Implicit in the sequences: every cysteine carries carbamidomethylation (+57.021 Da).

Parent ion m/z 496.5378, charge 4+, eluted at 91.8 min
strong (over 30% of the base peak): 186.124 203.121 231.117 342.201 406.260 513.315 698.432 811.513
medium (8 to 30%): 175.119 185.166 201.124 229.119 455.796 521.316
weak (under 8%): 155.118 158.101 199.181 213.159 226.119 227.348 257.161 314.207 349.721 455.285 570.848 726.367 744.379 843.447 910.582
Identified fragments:
175.119 → y1
513.315 → y4
257.161 → y4^2
698.432 → y6
349.721 → y6^2
811.513 → y7
406.260 → y7^2
910.582 → y8
455.796 → y8^2
521.316 → y9^2
570.848 → y10^2
229.119 → b2
342.201 → b3
455.285 → b4
744.379 → b7
843.447 → b8
726.367 → b7-H2O
201.124 → a2
314.207 → a3
185.166 → int. VL-CO
186.124 → int. GK
203.121 → int. VM-CO
213.159 → int. VL
226.119 → int. PQ
231.117 → int. VM
Top candidate: LDIISSDVVMVLGKPQIR
Reliability: firm, 99%
Not ruled out: none
Molecular formula: C88H155N23O26S | Calculated monoisotopic mass: 1982.1234 Da | Explained intensity: 96% | Bond coverage: 11 of 17 | Taxon: Myxococcus xanthus | Measured neutral mass: 1982.122 Da | Residues whose order the peaks leave open: L1-D2, S5-D7, G13-K14, P15-I17

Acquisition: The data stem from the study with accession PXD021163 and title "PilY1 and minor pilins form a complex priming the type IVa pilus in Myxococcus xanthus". Biological source: Myxococcus xanthus DK 1622. Enzyme: trypsin. Instrument | Q Exactive.